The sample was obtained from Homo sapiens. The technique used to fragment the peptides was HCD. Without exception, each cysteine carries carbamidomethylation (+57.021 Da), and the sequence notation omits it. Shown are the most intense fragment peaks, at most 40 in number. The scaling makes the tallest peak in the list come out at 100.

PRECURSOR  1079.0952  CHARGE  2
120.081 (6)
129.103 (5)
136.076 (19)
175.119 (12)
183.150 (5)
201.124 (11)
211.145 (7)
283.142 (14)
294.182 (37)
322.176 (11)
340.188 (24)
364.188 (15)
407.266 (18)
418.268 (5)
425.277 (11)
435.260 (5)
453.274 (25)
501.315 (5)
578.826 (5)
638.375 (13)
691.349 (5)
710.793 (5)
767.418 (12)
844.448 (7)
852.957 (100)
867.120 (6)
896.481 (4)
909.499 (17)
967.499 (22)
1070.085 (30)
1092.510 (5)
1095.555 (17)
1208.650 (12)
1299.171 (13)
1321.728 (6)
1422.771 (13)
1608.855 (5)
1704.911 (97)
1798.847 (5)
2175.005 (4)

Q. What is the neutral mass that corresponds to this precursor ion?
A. 2156.176 Da, which is the difference m/z − 1.00728 multiplied by 2.

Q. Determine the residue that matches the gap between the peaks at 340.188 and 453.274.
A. The gap comes to 113.086. The residue that fits is leucine or isoleucine (L/I), residue mass 113.084.

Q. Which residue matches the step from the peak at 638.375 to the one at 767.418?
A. A difference of 129.043 is observed; it matches glutamate (E), residue mass 129.043.

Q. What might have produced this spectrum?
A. {"EPLLPGGATLLQAEEHGGLVR": 0.99}

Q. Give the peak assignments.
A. 852.957: y(17)^2 | 1704.911: y(17) | 1070.085: p-H2O^2 | 453.274: b(4) | 340.188: b(3) | 967.499: y(9) | 909.499: y(18)^2 | 1095.555: y(10) | 283.142: PGGA internal | 638.375: y(6) | 1422.771: y(13) | 767.418: y(7) | 175.119: y(1) | 1208.650: y(11) | 425.277: a(4) | 322.176: b(3)-H2O | 844.448: y(17)-NH3^2 | 211.145: PL internal | 1321.728: y(12) | 435.260: b(4)-H2O | 501.315: y(5) | 183.150: PL-CO internal

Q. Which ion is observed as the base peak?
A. Ion y(17)^2 is the peak at m/z 852.957: the last 17 residues (PGGATLLQAEEHGGLVR), charge 2+.

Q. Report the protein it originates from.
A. La-related protein 1 (LARP1, Q6PKG0), residues 6 to 26.

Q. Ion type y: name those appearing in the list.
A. y1, y5, y6, y7, y9, y10, y11, y12, y13, y17 and y18.

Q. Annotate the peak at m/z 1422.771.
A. The annotation at m/z 1422.771 is y(13), which stands for the last 13 residues (TLLQAEEHGGLVR), charge 1+.